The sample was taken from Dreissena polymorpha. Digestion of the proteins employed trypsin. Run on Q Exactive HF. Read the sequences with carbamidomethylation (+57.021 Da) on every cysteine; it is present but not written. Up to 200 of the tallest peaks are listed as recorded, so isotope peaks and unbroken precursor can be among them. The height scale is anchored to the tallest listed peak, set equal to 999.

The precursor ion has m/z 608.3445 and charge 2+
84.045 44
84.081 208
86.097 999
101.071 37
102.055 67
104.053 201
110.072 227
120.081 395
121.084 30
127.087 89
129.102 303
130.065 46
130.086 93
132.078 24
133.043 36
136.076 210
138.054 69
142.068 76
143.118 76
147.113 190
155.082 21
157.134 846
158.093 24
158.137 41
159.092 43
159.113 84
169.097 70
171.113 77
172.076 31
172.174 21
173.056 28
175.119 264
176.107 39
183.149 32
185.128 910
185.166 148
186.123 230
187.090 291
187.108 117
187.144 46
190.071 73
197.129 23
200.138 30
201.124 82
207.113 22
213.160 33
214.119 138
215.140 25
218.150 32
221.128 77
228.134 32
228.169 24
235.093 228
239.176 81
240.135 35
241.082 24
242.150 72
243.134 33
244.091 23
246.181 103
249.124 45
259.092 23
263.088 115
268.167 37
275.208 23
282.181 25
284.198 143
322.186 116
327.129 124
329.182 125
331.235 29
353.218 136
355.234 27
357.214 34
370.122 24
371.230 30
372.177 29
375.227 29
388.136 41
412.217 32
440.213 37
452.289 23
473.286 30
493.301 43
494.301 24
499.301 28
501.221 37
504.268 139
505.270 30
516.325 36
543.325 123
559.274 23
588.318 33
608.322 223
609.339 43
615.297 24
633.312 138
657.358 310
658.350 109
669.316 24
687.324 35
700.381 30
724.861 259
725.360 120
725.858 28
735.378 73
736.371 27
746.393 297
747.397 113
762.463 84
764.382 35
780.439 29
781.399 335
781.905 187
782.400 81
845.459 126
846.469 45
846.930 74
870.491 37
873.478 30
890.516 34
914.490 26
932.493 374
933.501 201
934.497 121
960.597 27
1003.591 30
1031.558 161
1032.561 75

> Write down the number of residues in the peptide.
The peptide is 11 residues long.

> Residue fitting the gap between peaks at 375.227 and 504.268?
The gap comes to 129.041. The residue that fits is glutamate (E), residue mass 129.043.

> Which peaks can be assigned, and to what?
147.113 -> y1 +K, 246.181 -> y2 +V, 375.227 -> y3 +E, 504.268 -> y4 +E, 633.312 -> y5 +E, 746.393 -> y6 +I, 845.459 -> y7 +V, 932.493 -> y8 +S, 1031.558 -> y9 +V, 185.128 -> b2 +AL, 284.198 -> b3 +V, 371.230 -> b4 +S, 129.102 -> y1-H2O, 130.086 -> y1-NH3, 228.169 -> y2-H2O, 357.214 -> y3-H2O, 615.297 -> y5-H2O, 914.490 -> y8-H2O, 353.218 -> b4-H2O, 452.289 -> b5-H2O, 157.134 -> a2, 370.122 -> int. EEE-H2O, 372.177 -> int. IEE, 388.136 -> int. EEE, 501.221 -> int. IEEE, 84.045 -> immonium E-H2O, 84.081 -> immonium K-NH3, 86.097 -> immonium L/I, 102.055 -> immonium E, 158.137 -> a2 isotope, 505.270 -> y4 isotope, 747.397 -> y6 isotope, 846.469 -> y7 isotope, 933.501 -> y8 isotope, 934.497 -> y8 2nd isotope, 1032.561 -> y9 isotope

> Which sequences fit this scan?
ALVSVIEEEVK [0.99]

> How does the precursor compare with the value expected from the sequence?
Calculated m/z: 608.3452; error: -1.1 ppm.

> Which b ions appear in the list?
b2, b3 and b4.